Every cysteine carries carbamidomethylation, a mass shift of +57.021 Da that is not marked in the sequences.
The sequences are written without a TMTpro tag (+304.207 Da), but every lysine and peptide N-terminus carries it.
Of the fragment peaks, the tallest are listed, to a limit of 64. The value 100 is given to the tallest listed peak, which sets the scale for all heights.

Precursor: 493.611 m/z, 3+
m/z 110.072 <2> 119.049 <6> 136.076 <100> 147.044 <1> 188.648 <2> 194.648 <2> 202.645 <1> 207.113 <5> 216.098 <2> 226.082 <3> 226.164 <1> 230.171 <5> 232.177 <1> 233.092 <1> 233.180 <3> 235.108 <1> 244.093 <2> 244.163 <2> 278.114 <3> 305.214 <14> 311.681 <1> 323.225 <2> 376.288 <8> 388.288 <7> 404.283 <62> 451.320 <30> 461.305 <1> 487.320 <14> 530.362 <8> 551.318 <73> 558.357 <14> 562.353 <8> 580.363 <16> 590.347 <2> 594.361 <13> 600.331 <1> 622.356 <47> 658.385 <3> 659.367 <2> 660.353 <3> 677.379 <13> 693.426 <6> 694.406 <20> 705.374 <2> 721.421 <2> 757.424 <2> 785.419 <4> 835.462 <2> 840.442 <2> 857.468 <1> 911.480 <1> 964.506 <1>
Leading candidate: VM[+15.9949]AYNEK
Match probability: 99%
PTMs: oxidation on M2
Chemical formula: C53[13C]14H109N11[15N]4O19S
Source protein: Titin (TTN, A0A9F5I8Y1)
Residues: 23578-23584
Organism: Python bivittatus
Observed mass: 1477.811 Da
Peak assignments: 136.076: Imm-Y; 551.318: b2; 404.283: b1; 622.356: b3; 451.320: y1; 694.406: y3; 580.363: y2; 305.214: cleaved tag; 558.357: b3-64; 487.320: b2-64; 677.379: y3-17; 594.361: a3; 376.288: a1; 562.353: y2-18; 207.113: AY-28 internal; 785.419: b4; 226.082: NE-18 internal; 278.114: YN internal; 840.442: y4-17; 757.424: a4; 721.421: b4-64; 244.093: NE internal; 216.098: NE-28 internal; 835.462: b5-64; 964.506: b6-64; 857.468: y4; 235.108: AY internal; 226.164: y1^2; 911.480: y5-17

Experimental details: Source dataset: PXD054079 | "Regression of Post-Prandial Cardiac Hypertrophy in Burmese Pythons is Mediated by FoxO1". The sample comes from Python bivittatus. Sample details: material: heart ventricle tissue; mixed: pooled feeding timepoints (TMT multiplex). Protease: trypsin. What were the spectra measured on? Q Exactive HF-X. Charge deconvolution was applied to those fragments whose charge was readable.